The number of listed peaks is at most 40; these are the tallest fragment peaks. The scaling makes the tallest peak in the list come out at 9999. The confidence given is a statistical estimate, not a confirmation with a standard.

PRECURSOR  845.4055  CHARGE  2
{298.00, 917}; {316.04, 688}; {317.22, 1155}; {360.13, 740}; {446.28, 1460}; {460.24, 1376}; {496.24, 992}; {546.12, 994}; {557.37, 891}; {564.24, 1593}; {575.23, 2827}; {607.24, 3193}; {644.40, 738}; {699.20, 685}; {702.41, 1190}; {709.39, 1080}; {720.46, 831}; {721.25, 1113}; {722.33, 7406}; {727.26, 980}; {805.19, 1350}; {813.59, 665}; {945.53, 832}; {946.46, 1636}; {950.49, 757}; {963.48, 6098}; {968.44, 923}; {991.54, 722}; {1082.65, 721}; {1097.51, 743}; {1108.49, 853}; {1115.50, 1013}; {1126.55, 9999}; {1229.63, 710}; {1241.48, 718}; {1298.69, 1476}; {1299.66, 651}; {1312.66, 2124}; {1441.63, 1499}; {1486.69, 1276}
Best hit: FTEE[+57.0215]YQLFEELGK (confidence 0.90)
Calculated mass: 1688.7934 Da
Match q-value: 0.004
Assignments: 317.22 = y3; 446.28 = y4; 575.23 = y5; 722.33 = y6; 963.48 = y8; 1126.55 = y9; 1312.66 = y10; 1441.63 = y11; 721.25 = y11^2; 564.24 = b4; 727.26 = b5; 968.44 = b7; 1115.50 = b8; 1486.69 = b11; 557.37 = y5-18; 945.53 = y8-18; 946.46 = y8-17; 1108.49 = y9-18; 360.13 = b3-18; 546.12 = b4-18; 709.39 = b5-18; 950.49 = b7-18; 1097.51 = b8-18; 699.20 = a5

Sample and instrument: Species listed for the study: Mus musculus and Rattus norvegicus. Recorded for this sample: material: brain membrane fraction; treatment: affinity purification with anti-NRX1-3; method: Orbitrap Elite, CID top10. Protease used: trypsin. Fragment m/z values are accurate only to about 0.5.